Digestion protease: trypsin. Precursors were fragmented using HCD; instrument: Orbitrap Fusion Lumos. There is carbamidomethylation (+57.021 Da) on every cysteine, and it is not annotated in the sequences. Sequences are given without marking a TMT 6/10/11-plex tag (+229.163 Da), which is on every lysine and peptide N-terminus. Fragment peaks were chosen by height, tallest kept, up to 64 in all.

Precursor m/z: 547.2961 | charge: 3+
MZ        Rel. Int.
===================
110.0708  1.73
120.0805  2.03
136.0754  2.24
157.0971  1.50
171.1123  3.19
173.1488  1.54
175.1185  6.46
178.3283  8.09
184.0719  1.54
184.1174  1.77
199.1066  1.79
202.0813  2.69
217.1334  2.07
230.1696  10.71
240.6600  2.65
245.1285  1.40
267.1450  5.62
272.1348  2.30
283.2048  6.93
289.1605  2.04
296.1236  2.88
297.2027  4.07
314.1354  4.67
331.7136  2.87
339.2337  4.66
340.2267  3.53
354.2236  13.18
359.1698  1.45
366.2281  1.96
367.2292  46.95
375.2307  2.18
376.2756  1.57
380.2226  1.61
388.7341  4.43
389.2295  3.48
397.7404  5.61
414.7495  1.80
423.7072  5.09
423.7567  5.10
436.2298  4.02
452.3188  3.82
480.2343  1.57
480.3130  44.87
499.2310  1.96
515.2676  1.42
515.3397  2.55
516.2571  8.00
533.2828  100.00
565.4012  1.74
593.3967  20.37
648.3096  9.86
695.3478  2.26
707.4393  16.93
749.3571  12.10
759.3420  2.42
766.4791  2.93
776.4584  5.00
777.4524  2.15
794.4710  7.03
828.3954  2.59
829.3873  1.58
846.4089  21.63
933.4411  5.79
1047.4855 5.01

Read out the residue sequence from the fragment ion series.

Taking the precursor at m/z 547.2961 with its charge of 3+, we get a neutral mass of 1638.866 Da.

The y ladder begins at 19.018 (water plus a proton) and is read from the C-terminus:
y1 175.1185: +156.1007 = R
y2 289.1605: +114.0420 = N
y3 436.2298: +147.0693 = F
y4 533.2828: +97.0530 = P
y5 648.3096: +115.0268 = D
y6 749.3571: +101.0475 = T
y7 846.4089: +97.0518 = P
y8 933.4411: +87.0322 = S
y9 1047.4855: +114.0444 = N
Step from the last y ion to MH+: 592.39 = a gap of unknown composition

Starting from a proton (1.007), the b series reads from the N-terminus:
b1 367.2292: +366.2219 = H with the terminal +229.16
b2 480.3130: +113.0838 = L/I
b3 593.3967: +113.0837 = L/I
b4 707.4393: +114.0426 = N
b5 794.4710: +87.0317 = S

Assigned peptide HLLNSPTDPFNR, theoretical mass 1638.868 Da. The mass differences alone cannot distinguish L from I.

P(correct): 99%
Assigned peaks: [(110.07, "immonium H"), (120.08, "immonium F"), (171.11, "int. PT-CO"), (175.12, "y1"), (184.07, "int. NS-H2O"), (184.12, "b1²⁺"), (199.11, "int. PT"), (202.08, "int. NS"), (217.13, "int. PF-CO"), (230.17, "tag ion"), (240.66, "b2²⁺"), (245.13, "int. PF"), (267.15, "y4²⁺"), (272.13, "y2-NH3"), (289.16, "y2"), (296.12, "int. PTD-H2O"), (297.20, "b3²⁺"), (314.14, "int. PTD"), (339.23, "a1"), (354.22, "b4²⁺"), (359.17, "int. PFN"), (367.23, "b1"), (388.73, "b5-H2O²⁺"), (389.23, "b5-NH3²⁺"), (397.74, "b5²⁺"), (423.71, "y7²⁺"), (436.23, "y3"), (452.32, "a2"), (480.31, "b2"), (516.26, "y4-NH3"), (533.28, "y4"), (565.40, "a3"), (593.40, "b3"), (648.31, "y5"), (707.44, "b4"), (749.36, "y6"), (766.48, "a5"), (776.46, "b5-H2O"), (777.45, "b5-NH3"), (794.47, "b5"), (828.40, "y7-H2O"), (829.39, "y7-NH3"), (846.41, "y7"), (933.44, "y8"), (1047.49, "y9")]